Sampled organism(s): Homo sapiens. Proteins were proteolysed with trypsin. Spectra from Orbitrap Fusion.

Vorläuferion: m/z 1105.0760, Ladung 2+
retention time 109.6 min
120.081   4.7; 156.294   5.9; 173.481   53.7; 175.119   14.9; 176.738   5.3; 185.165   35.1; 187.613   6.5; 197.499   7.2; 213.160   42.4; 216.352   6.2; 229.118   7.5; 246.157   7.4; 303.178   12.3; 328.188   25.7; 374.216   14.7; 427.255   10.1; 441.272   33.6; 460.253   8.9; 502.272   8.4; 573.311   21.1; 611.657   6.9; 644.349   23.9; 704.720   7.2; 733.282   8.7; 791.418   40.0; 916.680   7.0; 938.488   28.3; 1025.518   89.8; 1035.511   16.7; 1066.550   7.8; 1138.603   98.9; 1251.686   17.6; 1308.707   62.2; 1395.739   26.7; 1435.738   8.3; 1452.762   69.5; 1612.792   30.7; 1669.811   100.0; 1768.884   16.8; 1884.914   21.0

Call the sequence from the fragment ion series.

Precursor record: m/z 1105.0760 | charge 2+ | neutral mass 2208.137 Da.

The y series goes from the C-terminus, and its starting value is water plus a proton (19.018):
y1 175.119: +156.101 = R
y2 246.157: +71.038 = A
y3 303.178: +57.021 = G
y4 374.216: +71.038 = A
y5 502.272: +128.056 = Q
y6 573.311: +71.039 = A
y7 644.349: +71.038 = A
y8 791.418: +147.069 = F
y9 938.488: +147.070 = F
y10 1025.518: +87.030 = S
y11 1138.603: +113.085 = L/I
y12 1251.686: +113.083 = L/I
y13 1308.707: +57.021 = G
y14 1395.739: +87.032 = S
y15 1452.762: +57.023 = G
y16 1612.792: +160.030 = C(+57.02)
y17 1669.811: +57.019 = G
y18 1768.884: +99.073 = V
Between the last y ion and the whole peptide (MH+): 440.26 = residues left unassigned

b ions: N-terminus first, starting mass one proton (1.007):
b2 213.160: +212.153 = a gap that may be L/I + V (this step gives no order)
b4 441.272: +228.112 = a gap that may be D + L/I, or E + V, or M + P (this step gives no order)

Sequence with mass gaps: [212.153][228.112]VGC[Carbamidomethyl]GSGLLSFFAAQAGAR. L stands for leucine or isoleucine, which have the same mass.

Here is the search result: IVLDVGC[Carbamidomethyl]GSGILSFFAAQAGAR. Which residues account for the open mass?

IV accounts for the 212.153 gap (calc. 212.152).
LD accounts for the 228.112 gap (calc. 228.111).
The whole peptide comes to 2208.136 Da, against 2208.137 measured.

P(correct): 98%
Explained peaks: 120.081 [immonium F] | 175.119 [y1] | 185.165 [a2] | 213.160 [b2] | 229.118 [int. LD] | 246.157 [y2] | 303.178 [y3] | 328.188 [int. VLD] | 374.216 [y4] | 427.255 [int. VLDV] | 441.272 [b4] | 502.272 [y5] | 573.311 [y6] | 644.349 [y7] | 791.418 [y8] | 938.488 [y9] | 1025.518 [y10] | 1138.603 [y11] | 1251.686 [y12] | 1308.707 [y13] | 1395.739 [y14] | 1435.738 [y15-NH3] | 1452.762 [y15] | 1612.792 [y16] | 1669.811 [y17] | 1768.884 [y18]